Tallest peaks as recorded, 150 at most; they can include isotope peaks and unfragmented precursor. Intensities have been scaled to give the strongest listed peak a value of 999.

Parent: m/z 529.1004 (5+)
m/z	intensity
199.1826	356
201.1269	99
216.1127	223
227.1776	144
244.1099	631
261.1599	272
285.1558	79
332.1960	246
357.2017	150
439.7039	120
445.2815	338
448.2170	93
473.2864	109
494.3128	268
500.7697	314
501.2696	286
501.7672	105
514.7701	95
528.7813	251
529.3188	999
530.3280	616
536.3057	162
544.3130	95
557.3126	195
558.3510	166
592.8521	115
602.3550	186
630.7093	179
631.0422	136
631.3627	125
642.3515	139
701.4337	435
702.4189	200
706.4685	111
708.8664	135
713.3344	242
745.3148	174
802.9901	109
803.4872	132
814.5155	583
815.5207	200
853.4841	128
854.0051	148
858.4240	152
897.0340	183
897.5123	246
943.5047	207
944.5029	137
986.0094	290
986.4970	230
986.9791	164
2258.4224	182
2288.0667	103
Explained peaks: 261.1599 y2, 332.1960 y3, 445.2815 y4, 500.7697 b9++, 501.2696 b9++ isotope, 501.7672 b9++ 2nd isotope, 557.3126 b10++, 897.5123 y8-H2O, 986.0094 b17++
Rank 1: AEIIHHLADLLTDQRDEILLANK - very likely
Modifications: none | Calculated monoisotopic mass: 2640.4235 Da | Precursor mass error: +15.9 ppm | Share of listed intensity explained: 19% | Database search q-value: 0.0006 | Protein match: Delta-1-pyrroline-5-carboxylate synthase (ALDH18A1, P54886) | Position in protein: 386-408 | Protein's organism: Homo sapiens

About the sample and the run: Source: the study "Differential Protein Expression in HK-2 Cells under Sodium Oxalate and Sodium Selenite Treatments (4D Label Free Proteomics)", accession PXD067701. Species of origin: Homo sapiens. Sample conditions: strain: HK-2; material: cells; treatment: sodium oxalate. Digested with trypsin. Measured on Q Exactive (HCD).